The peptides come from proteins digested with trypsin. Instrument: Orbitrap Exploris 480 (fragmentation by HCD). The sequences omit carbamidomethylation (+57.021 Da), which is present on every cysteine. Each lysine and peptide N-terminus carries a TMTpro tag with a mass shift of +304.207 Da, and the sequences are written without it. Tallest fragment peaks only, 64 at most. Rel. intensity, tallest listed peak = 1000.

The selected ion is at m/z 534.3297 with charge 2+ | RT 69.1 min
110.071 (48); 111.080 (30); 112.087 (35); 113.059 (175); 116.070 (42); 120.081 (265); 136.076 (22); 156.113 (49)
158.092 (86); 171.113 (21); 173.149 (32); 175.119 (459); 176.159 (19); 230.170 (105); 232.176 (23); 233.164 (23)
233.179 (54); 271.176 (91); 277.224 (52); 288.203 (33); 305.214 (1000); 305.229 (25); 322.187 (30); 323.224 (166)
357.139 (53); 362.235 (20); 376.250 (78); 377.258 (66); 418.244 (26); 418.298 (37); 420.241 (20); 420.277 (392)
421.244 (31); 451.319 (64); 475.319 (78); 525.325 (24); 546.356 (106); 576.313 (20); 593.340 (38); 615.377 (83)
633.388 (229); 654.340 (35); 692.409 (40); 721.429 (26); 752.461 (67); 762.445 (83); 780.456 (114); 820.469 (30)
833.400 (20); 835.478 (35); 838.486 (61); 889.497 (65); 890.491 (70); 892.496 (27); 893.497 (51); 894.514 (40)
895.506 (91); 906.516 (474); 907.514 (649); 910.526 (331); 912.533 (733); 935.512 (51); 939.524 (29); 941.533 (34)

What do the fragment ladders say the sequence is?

The precursor appears at m/z 534.3297 with charge 2+; its neutral mass is 1066.645 Da.

y-ion ladder, read starting at the C-terminus, from H2O plus a proton (19.018):
y1 175.119: +156.101 = R
y2 288.203: +113.084 = L/I
y(n) 593.340: +305.137 = residues not identified by this step
y(n) 692.409: +99.069 = V
From the end of the y ladder to the whole peptide (MH+): 375.24 = A with the terminal +304.21

In the b series, reading runs from the N-terminus and begins at a proton (1.007):
b1 376.250: +375.243 = A with the terminal +304.21
b2 475.319: +99.069 = V
b3 546.356: +71.037 = A
b4 633.388: +87.032 = S
b5 780.456: +147.068 = F
Last b -> MH+ - H2O (whole peptide): 269.19 = possibly L/I + R

Matched to AVASFLR, 1066.646 Da calc. The steps do not tell L from I, so the letters chosen there are not shown by the ladders.

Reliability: 0.98
Fragment assignments:
imm(R-NH3): 112.087
imm(F): 120.081
y1-NH3: 158.092
y1: 175.119
y2-NH3: 271.176
y2: 288.203
intact tag: 305.214
b1: 376.250
y3-NH3: 418.244
b2: 475.319
parent-H2O++: 525.325
b3: 546.356
y5-NH3: 576.313
y5: 593.340
b4-H2O: 615.377
b4: 633.388
y6: 692.409
a5: 752.461
b5-H2O: 762.445
b5: 780.456